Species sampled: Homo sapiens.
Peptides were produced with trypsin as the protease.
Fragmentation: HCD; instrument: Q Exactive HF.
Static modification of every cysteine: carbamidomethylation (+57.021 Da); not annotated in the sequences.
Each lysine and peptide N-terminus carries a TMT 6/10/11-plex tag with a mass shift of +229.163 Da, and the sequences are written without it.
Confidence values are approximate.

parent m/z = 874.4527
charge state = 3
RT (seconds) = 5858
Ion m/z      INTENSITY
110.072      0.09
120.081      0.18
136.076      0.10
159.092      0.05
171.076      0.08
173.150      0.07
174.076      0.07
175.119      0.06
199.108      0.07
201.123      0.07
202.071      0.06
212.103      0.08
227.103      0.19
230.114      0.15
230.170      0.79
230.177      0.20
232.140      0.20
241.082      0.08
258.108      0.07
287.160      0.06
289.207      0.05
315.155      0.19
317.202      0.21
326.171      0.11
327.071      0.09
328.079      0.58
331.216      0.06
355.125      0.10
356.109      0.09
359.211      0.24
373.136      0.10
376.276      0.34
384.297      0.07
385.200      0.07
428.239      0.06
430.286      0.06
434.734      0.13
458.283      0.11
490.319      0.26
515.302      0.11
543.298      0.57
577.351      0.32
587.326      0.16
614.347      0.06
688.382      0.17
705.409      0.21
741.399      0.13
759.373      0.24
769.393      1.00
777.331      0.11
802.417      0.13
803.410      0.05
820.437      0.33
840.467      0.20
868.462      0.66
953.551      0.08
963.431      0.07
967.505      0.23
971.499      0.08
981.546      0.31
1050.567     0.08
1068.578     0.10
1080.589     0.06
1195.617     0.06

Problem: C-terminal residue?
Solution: K, lysine.

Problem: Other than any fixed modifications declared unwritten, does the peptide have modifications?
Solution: Nope.

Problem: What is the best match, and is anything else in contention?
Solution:
#1 SPEPEVLSTQEDLFDQSNK | very high, 99%

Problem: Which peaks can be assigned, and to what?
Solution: 769.393 = b5, 230.170 = intact tag, 868.462 = b6, 543.298 = b3, 376.276 = y1, 820.437 = y5, 577.351 = y3, 981.546 = b7, 490.319 = y2, 967.505 = y6, 317.202 = b1, 705.409 = y4, 840.467 = a6, 227.103 = int(PE), 120.081 = Imm-F, 688.382 = y4-NH3, 230.114 = int(TQ), 741.399 = a5, 515.302 = a3, 326.171 = int(PEV), 1068.578 = b8, 373.136 = int(QED), 355.125 = int(QED-H2O), 212.103 = int(TQ-H2O), 1050.567 = b8-H2O, 953.551 = a7, 258.108 = int(QE), 201.123 = int(LS), 199.108 = int(PE-CO), 1080.589 = y7, 1195.617 = y8, 289.207 = a1, 803.410 = y5-NH3

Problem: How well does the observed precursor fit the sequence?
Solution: m/z calculated: 874.4497. Resulting error: +3.4 ppm.

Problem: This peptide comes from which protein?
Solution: TP53-binding protein 1 (TP53BP1, Q12888), residues 294 to 312.

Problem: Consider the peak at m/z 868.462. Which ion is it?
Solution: The peak at m/z 868.462 belongs to b6, i.e. the first 6 residues (SPEPEV), charge 1+.